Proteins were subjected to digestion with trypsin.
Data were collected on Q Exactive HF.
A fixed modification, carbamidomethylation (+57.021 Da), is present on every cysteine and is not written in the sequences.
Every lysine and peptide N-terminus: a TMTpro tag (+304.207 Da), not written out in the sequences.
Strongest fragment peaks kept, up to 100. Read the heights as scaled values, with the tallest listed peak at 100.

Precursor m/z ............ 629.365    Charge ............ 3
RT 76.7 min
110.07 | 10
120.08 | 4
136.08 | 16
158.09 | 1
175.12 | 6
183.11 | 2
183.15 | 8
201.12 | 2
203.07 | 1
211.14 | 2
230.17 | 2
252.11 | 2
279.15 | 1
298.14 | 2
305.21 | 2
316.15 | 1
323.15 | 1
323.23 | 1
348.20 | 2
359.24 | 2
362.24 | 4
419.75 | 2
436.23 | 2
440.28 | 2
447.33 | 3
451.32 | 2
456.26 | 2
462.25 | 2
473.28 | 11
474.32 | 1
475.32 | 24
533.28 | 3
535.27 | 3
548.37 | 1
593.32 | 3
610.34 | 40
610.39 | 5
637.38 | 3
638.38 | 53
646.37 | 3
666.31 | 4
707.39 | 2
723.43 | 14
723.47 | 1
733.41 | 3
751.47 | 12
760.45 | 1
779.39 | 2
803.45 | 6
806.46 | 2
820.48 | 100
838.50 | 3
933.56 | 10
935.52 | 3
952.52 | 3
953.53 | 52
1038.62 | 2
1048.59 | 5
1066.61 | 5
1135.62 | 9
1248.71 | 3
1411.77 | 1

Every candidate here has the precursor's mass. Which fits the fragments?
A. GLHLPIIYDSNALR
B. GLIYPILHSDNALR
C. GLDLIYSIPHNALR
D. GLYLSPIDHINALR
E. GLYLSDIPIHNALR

Best fit: E
Matching the b and y ions to the spectrum gives 6 for A, 8 for B, 10 for C, 13 for D and 18 for E.

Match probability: 0.99
Matched peaks: 110.07 is imm(H) | 136.08 is imm(Y) | 158.09 is y1-NH3 | 175.12 is y1 | 183.11 is int. LS-H2O | 183.15 is int. IP-CO | 201.12 is int. LS | 203.07 is int. SD | 211.14 is int. IP | 252.11 is int. HN | 298.14 is int. LSD-H2O | 305.21 is tag ion | 316.15 is int. LSD | 323.15 is int. HNA | 348.20 is int. PIH | 359.24 is y3 | 362.24 is b1 | 436.23 is int. IHNA | 447.33 is a2 | 456.26 is y4-NH3 | 462.25 is int. PIHN | 473.28 is y4 | 475.32 is b2 | 533.28 is int. PIHNA | 593.32 is y5-NH3 | 610.34 is y5 | 610.39 is a3 | 638.38 is b3 | 646.37 is int. PIHNAL | 723.43 is y6 | 723.47 is a4 | 751.47 is b4 | 803.45 is y7-NH3 | 820.48 is y7 | 838.50 is b5 | 933.56 is y8 | 935.52 is b6-H2O | 953.53 is b6 | 1038.62 is a7 | 1048.59 is y9 | 1066.61 is b7 | 1135.62 is y10 | 1248.71 is y11 | 1411.77 is y12